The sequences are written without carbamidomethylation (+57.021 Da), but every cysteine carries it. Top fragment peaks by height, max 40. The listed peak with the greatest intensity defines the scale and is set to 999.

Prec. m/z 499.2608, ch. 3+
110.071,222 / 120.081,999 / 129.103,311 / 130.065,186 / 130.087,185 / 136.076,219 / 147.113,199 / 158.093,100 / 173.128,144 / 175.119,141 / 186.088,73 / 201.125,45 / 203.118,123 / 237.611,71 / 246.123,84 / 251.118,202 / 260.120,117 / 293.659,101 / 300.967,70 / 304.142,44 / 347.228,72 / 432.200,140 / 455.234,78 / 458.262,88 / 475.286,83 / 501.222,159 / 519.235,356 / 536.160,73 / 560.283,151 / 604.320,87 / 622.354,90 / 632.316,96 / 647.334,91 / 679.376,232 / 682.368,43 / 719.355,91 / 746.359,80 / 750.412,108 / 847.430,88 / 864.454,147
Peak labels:
y1 +K: 147.113
y3 +SL: 347.228
y4 +Q: 475.286
y5 +F: 622.354
y6 +G: 679.376
y7 +A: 750.412
y8 +N: 864.454
b2 +RM(ox): 304.142
b3 +Q: 432.200
b4 +S: 519.235
b4²⁺: 260.120
b5 +I: 632.316
b6 +N: 746.359
y1-H2O: 129.103
y1-NH3: 130.087
y4-NH3: 458.262
y8-NH3: 847.430
b4-CH4SO: 455.234
b4-H2O: 501.222
b4-H2O²⁺: 251.118
a5: 604.320
int NA-CO: 158.093
int SI-CO: 173.128
int NA: 186.088
int SI: 201.125
immonium F: 120.081
Ranking:
1. RM(ox)QSINAGFQSLK: 99%
Modifications: oxidation on M2; Elemental formula: C63H106N20O20S; Mass error: -0.5 ppm; Matched intensity: 72%; Protein: Transcription factor AP-4 (TFAP4, Q01664); Order not fixed by the main ion series: R1-M2, S11-L12

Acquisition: Taxonomy: Homo sapiens. Conditions of this sample: strain: COLO320. enzyme=trypsin. Fragmented using HCD.